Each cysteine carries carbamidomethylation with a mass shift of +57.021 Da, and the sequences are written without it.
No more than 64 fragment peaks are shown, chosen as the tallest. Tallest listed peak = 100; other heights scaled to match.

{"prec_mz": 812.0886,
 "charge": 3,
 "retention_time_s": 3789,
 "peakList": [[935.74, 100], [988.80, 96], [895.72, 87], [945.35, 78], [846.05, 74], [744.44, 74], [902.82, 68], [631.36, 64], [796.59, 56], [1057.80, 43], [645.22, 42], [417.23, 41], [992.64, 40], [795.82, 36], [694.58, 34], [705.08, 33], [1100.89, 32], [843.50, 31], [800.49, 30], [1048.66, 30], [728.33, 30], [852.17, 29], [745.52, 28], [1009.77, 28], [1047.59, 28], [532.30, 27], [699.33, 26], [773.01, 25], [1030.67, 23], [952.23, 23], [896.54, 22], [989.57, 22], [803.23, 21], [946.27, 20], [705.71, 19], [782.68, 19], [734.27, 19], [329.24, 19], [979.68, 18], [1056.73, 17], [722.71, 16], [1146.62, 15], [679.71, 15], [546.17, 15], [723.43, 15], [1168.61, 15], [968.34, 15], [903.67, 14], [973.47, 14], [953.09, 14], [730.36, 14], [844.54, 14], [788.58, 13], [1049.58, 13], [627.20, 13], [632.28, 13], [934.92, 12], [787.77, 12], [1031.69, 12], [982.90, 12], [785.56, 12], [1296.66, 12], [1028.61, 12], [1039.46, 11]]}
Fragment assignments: 417.23 y3, 532.30 y4, 631.36 y5, 744.44 y6, 843.50 y7, 1047.59 y9, 1146.62 y10, 795.82 y14++, 852.17 y15++, 895.72 y16++, 945.35 y17++, 988.80 y18++, 705.08 y19+++, 1100.89 y20++, 734.27 y20+++, 546.17 b5, 694.58 b13++, 796.59 b15++, 846.05 b16++, 902.82 b17++, 952.23 b18++, 1009.77 b19++, 979.68 y18-H2O++, 645.22 b12++ or b6, 632.28 y5 13C, 745.52 y6 13C, 844.54 y7 13C
Best hit: AYSHSVSLTRGEVGFVLVDNQR [almost certain]
Molecular formula: C106H168N32O34; Backbone bonds with an ion: 14 of 21; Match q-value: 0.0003; Source protein: IgGFc-binding protein (FCGBP, Q9Y6R7); Measured neutral mass: 2433.244 Da

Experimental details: The sample was sourced from Homo sapiens. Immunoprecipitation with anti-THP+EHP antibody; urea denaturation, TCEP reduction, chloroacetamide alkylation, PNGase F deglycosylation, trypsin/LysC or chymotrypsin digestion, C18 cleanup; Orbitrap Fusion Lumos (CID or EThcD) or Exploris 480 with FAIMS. Sample details: method: Orbitrap Fusion Lumos, trypsin digest, CID. The peptides result from digestion with trypsin. MS/MS fragmentation: CID. Low-resolution MS/MS; allow 0.5 m/z on fragment masses.